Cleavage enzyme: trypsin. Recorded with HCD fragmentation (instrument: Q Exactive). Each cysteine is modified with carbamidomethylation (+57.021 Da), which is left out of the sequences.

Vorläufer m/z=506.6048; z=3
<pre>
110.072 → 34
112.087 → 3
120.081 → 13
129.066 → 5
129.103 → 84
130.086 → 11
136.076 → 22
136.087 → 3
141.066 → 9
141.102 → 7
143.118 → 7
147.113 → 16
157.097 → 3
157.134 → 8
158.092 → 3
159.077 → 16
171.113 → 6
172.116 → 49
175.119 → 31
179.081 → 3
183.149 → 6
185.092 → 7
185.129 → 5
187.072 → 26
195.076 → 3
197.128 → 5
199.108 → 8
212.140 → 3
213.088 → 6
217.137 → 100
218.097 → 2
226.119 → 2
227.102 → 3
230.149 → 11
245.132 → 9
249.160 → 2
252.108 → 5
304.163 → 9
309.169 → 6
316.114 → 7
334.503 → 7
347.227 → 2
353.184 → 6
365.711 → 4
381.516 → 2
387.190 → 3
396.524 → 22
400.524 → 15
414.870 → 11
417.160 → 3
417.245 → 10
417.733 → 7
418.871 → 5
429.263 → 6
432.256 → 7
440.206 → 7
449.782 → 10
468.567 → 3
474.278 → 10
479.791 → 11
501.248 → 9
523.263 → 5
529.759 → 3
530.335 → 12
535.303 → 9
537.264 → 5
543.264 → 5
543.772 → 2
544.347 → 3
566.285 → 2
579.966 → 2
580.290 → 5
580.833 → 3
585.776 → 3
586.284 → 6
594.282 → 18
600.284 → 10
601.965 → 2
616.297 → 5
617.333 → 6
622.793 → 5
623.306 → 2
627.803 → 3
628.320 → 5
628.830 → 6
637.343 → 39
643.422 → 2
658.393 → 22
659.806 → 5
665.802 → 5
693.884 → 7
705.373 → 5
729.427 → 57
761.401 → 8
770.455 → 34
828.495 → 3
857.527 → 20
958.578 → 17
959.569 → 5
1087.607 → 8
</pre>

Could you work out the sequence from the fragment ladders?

The precursor m/z of 506.6048 at charge 3+ translates to a neutral mass of 1516.793 Da.

y ions: C-terminus first, starting mass water plus a proton (19.018):
y1 175.119: +156.101 = R
y2 304.163: +129.044 = E
y3 417.245: +113.082 = L/I
y4 530.335: +113.090 = L/I
y5 658.393: +128.058 = Q
y6 729.427: +71.034 = A
y7 857.527: +128.100 = K
y8 958.578: +101.051 = T
y9 1087.607: +129.029 = E
Intact peptide (MH+) less the final y ion: 430.19 = a gap, not read here

What the steps support is <430.19>ETKAQLLER; they leave the rest open. Read L as L or I.

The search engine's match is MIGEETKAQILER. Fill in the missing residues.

430.19 Da is MIGE, whose residues add up to 430.189.
Total: 1516.792 Da calculated, 1516.793 Da from the precursor.

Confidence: 99%
Labelled peaks: 112.087 = imm. R-NH3, 158.092 = y(1)-NH3, 175.119 = y(1), 217.137 = a(2), 245.132 = b(2), 304.163 = y(2), 316.114 = int(GEE), 417.160 = int(GEET), 417.245 = y(3), 429.263 = y(7)++, 479.791 = y(8)++, 530.335 = y(4), 535.303 = y(9)-H2O++, 628.830 = y(11)-NH3++, 637.343 = y(11)++, 658.393 = y(5), 693.884 = y(12)++, 729.427 = y(6), 857.527 = y(7), 958.578 = y(8), 1087.607 = y(9)